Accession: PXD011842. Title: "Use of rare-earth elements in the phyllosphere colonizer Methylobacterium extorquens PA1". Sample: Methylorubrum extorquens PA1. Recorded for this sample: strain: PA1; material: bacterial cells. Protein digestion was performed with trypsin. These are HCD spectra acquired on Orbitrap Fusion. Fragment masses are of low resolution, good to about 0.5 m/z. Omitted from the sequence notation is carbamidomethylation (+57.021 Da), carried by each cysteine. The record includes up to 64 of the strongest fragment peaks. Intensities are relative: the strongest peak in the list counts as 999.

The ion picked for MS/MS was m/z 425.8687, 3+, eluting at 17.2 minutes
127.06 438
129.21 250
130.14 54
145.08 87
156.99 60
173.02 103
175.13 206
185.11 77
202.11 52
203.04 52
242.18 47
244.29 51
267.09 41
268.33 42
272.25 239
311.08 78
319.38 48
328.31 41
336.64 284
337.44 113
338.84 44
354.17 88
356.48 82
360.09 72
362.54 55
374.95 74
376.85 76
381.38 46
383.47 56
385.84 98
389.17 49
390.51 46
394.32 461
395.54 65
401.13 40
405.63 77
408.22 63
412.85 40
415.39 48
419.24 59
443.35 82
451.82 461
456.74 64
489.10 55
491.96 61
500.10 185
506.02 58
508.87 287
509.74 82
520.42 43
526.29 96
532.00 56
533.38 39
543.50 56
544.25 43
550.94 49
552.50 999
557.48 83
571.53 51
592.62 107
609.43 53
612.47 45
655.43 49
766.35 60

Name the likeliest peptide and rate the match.
GDSNDDEVLRR [0.99]

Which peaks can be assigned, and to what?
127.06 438 unknown
129.21 250 unknown
130.14 54 unknown
145.08 87 a2
156.99 60 unknown
173.02 103 b2
175.13 206 y1
185.11 77 unknown
202.11 52 unknown
203.04 52 unknown
242.18 47 unknown
244.29 51 unknown
267.09 41 unknown
268.33 42 unknown
272.25 239 y4++
311.08 78 unknown
319.38 48 unknown
328.31 41 unknown
336.64 284 y5++
337.44 113 unknown
338.84 44 unknown
354.17 88 unknown
356.48 82 unknown
360.09 72 unknown
362.54 55 unknown
374.95 74 unknown
376.85 76 unknown
381.38 46 unknown
383.47 56 unknown
385.84 98 unknown
389.17 49 unknown
390.51 46 unknown
394.32 461 y6++
395.54 65 unknown
401.13 40 unknown
405.63 77 unknown
408.22 63 unknown
412.85 40 unknown
415.39 48 unknown
419.24 59 unknown
443.35 82 unknown
451.82 461 y7++
456.74 64 unknown
489.10 55 b5
491.96 61 unknown
500.10 185 unknown
506.02 58 unknown
508.87 287 y8++
509.74 82 unknown
520.42 43 unknown
526.29 96 y4-NH3
532.00 56 unknown
533.38 39 unknown
543.50 56 unknown
544.25 43 unknown
550.94 49 unknown
552.50 999 y9++
557.48 83 unknown
571.53 51 unknown
592.62 107 unknown
609.43 53 unknown
612.47 45 unknown
655.43 49 unknown
766.35 60 unknown

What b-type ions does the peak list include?
b2 and b5.

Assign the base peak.
For m/z 552.50, the assignment is y9++: the last 9 residues (SNDDEVLRR), charge 2+.

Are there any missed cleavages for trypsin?
The count is 1, after R10.

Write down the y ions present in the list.
y1, y4, y5, y6, y7, y8 and y9.